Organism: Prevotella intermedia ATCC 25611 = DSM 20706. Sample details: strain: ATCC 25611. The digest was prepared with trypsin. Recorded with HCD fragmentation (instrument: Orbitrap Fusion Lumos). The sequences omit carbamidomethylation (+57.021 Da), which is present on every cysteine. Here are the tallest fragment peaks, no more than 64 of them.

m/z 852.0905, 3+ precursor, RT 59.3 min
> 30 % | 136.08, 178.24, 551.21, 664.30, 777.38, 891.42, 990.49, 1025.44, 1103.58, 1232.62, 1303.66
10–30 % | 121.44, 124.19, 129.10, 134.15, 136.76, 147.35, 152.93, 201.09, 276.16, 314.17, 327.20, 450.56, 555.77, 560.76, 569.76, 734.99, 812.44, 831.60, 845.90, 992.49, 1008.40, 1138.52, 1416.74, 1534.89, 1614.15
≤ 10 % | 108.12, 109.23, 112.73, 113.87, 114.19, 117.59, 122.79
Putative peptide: QKESATGCYIIAEIVNILCDEK
Conf.: confident
Error: +1.6 ppm
Intensity explained: 70%
Precursor neutral mass: 2553.250 Da
Order not shown by the fragments: Q1-Y9, C19-D20, E21-K22
Explained peaks: y1-H2O (129.10); imm Y (136.08); int. AE (201.09); y2 (276.16); int. IAE (314.17); int. IVN (327.20); y4 (551.21); b10-H2O²⁺ (560.76); b10²⁺ (569.76); y5 (664.30); y6 (777.38); y7 (891.42); y8 (990.49); b9-NH3 (1008.40); b9 (1025.44); y9 (1103.58); b10 (1138.52); y10 (1232.62); y11 (1303.66); y12 (1416.74)